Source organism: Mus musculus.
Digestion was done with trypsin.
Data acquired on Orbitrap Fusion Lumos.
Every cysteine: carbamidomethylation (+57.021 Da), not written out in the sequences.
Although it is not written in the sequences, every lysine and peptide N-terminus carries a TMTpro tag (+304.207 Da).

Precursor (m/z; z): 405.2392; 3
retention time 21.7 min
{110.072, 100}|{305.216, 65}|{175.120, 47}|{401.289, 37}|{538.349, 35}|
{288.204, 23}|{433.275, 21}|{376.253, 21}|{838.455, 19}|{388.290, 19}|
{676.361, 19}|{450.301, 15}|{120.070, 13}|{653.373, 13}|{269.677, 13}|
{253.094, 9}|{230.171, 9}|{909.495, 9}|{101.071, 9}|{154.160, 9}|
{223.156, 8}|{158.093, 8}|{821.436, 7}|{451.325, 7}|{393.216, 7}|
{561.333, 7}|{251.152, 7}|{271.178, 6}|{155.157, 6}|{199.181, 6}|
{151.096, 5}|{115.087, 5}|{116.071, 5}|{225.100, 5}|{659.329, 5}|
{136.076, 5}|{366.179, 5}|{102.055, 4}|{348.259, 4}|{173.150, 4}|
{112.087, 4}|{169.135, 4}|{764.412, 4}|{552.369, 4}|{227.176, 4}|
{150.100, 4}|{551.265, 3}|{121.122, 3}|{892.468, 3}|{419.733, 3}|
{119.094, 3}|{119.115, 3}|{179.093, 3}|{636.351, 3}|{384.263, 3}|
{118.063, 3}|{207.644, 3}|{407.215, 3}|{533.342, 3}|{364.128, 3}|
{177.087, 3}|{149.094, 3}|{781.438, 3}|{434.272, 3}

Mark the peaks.
* 175.120 = y1
* 288.204 = y2
* 401.289 = y3
* 538.349 = y4
* 269.677 = y4++
* 653.373 = y5
* 781.438 = y6
* 838.455 = y7
* 419.733 = y7++
* 376.253 = b1
* 433.275 = b2
* 561.333 = b3
* 676.361 = b4
* 407.215 = b5++
* 158.093 = y1-NH3
* 271.178 = y2-NH3
* 384.263 = y3-NH3
* 636.351 = y5-NH3
* 764.412 = y6-NH3
* 821.436 = y7-NH3
* 659.329 = b4-NH3
* 348.259 = a1
* 533.342 = a3
* 199.181 = internal-LL-CO
* 223.156 = internal-HL-CO
* 225.100 = internal-DH-CO
* 227.176 = internal-LL
* 251.152 = internal-HL
* 253.094 = internal-DH
* 366.179 = internal-DHL
* 101.071 = Imm-Q
* 110.072 = Imm-H
* 112.087 = Imm-R-NH3
* 305.216 = cleaved tag

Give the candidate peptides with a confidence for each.
- AGQDHLLR (almost certain)